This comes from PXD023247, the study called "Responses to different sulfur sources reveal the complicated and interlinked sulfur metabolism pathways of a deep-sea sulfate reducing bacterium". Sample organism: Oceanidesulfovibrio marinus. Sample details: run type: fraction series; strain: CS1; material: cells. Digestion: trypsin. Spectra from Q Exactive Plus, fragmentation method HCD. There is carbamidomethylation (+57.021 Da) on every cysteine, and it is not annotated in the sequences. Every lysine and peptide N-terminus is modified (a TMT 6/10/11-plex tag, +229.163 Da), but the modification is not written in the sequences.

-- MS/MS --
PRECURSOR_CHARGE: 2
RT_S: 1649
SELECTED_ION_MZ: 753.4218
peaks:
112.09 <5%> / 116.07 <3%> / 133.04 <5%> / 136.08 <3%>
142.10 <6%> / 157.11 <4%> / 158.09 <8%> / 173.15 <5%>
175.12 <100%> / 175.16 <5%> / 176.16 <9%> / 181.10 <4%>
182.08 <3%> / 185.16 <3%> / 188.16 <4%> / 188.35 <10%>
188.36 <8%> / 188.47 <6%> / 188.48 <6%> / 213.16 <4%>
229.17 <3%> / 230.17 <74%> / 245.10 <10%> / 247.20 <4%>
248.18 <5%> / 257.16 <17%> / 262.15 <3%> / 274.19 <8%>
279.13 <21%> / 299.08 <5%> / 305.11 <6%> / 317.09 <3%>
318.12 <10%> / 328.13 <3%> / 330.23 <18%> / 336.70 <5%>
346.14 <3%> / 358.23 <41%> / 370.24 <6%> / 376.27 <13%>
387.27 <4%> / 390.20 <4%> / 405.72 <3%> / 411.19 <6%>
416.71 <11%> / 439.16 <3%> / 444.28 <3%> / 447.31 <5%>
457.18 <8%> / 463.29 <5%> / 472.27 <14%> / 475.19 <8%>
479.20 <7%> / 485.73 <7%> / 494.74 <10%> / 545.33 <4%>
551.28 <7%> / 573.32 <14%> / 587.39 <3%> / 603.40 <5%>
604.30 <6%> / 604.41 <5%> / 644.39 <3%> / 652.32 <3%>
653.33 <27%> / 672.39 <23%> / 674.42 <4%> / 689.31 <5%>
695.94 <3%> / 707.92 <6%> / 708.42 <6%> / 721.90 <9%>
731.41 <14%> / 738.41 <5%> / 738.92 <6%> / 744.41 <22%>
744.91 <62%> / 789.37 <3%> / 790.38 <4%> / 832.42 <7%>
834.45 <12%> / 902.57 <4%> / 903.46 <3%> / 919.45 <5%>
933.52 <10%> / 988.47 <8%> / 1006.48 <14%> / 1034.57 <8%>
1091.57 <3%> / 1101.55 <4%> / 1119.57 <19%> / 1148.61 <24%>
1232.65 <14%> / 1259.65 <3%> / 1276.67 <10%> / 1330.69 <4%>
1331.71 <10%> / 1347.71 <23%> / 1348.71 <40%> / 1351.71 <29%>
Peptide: QNTVCSSLIVR
Match probability: 99%
Mods: only the fixed ones
Molecular formula: C60[13C]4H113N18[15N]O20S
Mass error: +3.7 ppm
Backbone bonds with an ion: 10 of 10
Peak annotations:
175.12 y1 +R
274.19 y2 +V
387.27 y3 +I
587.39 y5 +SL
674.42 y6 +S
834.45 y7 +C
933.52 y8 +V
1034.57 y9 +T
1148.61 y10 +N
358.23 b1 +Q
472.27 b2 +N
573.32 b3 +T
672.39 b4 +V
832.42 b5 +C
919.45 b6 +S
1006.48 b7 +S
1119.57 b8 +L
1232.65 b9 +I
1331.71 b10 +V
157.11 y1-H2O
158.09 y1-NH3
257.16 y2-NH3
370.24 y3-NH3
988.47 b7-H2O
1101.55 b8-H2O
330.23 a1
444.28 a2
545.33 a3
644.39 a4
1091.57 a8
744.41 prec-H2O 2+
744.91 prec-NH3 2+
185.16 int IV-CO
213.16 int IV
112.09 imm(R-NH3)
133.04 imm(C(cam))
230.17 tag ion